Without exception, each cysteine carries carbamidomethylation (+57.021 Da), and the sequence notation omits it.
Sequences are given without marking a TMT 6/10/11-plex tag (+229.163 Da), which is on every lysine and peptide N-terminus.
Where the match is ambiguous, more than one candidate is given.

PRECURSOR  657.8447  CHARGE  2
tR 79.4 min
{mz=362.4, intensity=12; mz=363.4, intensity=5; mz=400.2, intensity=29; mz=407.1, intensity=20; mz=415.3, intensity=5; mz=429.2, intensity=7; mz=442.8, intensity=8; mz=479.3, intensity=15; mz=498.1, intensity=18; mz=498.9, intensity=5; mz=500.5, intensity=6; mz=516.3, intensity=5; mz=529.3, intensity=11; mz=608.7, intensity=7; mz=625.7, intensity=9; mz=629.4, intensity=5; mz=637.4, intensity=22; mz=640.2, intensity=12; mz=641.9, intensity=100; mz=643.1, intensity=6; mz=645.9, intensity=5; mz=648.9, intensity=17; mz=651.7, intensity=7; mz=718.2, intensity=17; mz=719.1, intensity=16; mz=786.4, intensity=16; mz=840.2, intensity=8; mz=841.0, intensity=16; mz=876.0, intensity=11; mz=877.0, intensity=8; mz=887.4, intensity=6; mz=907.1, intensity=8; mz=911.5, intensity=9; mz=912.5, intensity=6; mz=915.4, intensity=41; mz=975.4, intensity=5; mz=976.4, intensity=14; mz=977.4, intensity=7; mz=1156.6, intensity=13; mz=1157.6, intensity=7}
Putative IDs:
* GQLEEEPAGR - 0.90
Theoretical neutral mass: 1313.6778 Da
Matched intensity: 26%
Bond coverage: 3 of 9
Neutral mass: 1313.675 Da
Stretches of unproven order: G1-Q2, L3-E5, P7-R10
Identified fragments:
| m/z | ion |
|---|---|
| 400.2 | y4 |
| 415.3 | b2 |
| 529.3 | y5 |
| 629.4 | a4 |
| 640.2 | b4-17 or y6-18 |
| 648.9 | precursor-18^2 |
| 786.4 | b5 |
| 887.4 | a6 |
| 915.4 | b6 |

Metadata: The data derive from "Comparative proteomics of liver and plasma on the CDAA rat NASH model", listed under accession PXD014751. Origin (species): Rattus norvegicus. Sample conditions: strain: Han Wistar (RjHan:WI); time: 12 weeks on diet; diet: CDAA and CSAA animals mixed in one TMT plex. Digestion protease: trypsin. MS/MS on Orbitrap Fusion Lumos, fragmentation by CID. Fragment m/z values are accurate only to about 0.5.